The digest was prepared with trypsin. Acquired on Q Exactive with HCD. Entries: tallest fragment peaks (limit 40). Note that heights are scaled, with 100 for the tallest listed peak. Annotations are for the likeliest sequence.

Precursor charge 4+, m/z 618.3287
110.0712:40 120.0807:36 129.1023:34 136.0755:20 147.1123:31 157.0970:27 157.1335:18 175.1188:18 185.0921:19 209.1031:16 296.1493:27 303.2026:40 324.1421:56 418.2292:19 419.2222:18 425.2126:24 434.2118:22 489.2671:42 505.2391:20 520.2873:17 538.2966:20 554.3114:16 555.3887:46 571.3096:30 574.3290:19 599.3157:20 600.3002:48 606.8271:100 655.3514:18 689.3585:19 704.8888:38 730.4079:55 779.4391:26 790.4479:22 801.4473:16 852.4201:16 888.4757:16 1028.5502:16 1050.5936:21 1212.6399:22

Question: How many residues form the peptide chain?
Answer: The peptide has 25 residues.

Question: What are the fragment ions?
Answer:
m/z 147.1123: y1 +K
m/z 303.2026: y3 +GV
m/z 418.2292: y4 +D
m/z 489.2671: y5 +A
m/z 730.4079: y7 +IQ
m/z 801.4473: y8 +A
m/z 888.4757: y9 +S
m/z 425.2126: b4
m/z 538.2966: b5 +I
m/z 779.4391: b7 +LQ
m/z 571.3096: b11++
m/z 1212.6399: b12 +A
m/z 606.8271: b12++
m/z 655.3514: b13++ +P
m/z 704.8888: b14++ +V
m/z 129.1023: y1-H2O
m/z 599.3157: y6-H2O
m/z 600.3002: y6-NH3
m/z 520.2873: b5-H2O
m/z 157.0970: internal-GV
m/z 209.1031: internal-HA
m/z 434.2118: internal-PGHAA
m/z 110.0712: imm H

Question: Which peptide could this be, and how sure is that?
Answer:
* VSHTILQPGHAAPVSSSAIQADGVK | fairly confident, 90%

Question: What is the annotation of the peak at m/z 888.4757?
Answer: Peak m/z 888.4757 -> y9: the last 9 residues (SAIQADGVK), charge 1+.